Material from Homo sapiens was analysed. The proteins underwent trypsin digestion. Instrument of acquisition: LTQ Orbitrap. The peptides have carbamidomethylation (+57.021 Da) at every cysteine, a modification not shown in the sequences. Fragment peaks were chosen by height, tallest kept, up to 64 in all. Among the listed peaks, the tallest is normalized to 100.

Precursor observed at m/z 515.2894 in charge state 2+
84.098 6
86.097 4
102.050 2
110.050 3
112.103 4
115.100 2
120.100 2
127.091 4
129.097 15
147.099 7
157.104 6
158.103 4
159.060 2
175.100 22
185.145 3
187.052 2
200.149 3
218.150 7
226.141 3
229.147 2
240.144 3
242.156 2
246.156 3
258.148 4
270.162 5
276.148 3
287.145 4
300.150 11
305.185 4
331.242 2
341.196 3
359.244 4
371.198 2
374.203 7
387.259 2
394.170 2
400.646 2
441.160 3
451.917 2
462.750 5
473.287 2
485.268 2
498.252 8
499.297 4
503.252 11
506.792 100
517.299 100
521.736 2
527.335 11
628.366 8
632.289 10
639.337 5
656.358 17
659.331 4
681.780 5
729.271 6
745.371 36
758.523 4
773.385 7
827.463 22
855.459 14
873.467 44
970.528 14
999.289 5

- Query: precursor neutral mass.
  Computed: 1028.564 Da. Method: (m/z − 1.00728) × 2.

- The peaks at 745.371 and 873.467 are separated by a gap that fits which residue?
  For a gap of 128.096, the match is lysine (K), with residue mass 128.095.

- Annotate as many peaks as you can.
  y7	873.47
y6	745.37
a7	827.46
b5	656.36
b7	855.46
b4	527.34
y4	503.25
y5	632.29
a5	628.37
y3	374.20
b5-NH3	639.34
immonium L/I	86.10
y2	246.16

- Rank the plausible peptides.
  1) RKLEEQAR	secure